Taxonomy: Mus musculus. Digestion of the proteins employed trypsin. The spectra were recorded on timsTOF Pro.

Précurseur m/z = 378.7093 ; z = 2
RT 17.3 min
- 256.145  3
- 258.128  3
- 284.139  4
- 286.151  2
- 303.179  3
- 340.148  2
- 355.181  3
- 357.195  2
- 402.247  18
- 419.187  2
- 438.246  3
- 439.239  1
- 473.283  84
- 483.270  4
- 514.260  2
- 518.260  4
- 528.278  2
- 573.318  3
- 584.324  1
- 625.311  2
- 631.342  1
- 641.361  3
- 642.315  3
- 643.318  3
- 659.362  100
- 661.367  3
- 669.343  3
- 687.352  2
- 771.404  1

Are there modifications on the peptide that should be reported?
No, none.

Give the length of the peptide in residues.
7 residues long.

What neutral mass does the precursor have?
755.404 Da [(m/z − 1.00728) × 2].

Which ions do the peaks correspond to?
{"y(3) +AGR": 303.179, "y(4) +V": 402.247, "y(5) +A": 473.283, "y(6) +W": 659.362, "b(2) +PW": 284.139, "b(3) +A": 355.181, "y(3)-NH3": 286.151, "a(2)": 256.145, "WAV internal": 357.195}

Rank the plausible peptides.
* PWAVAGR: high

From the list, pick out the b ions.
b2 and b3.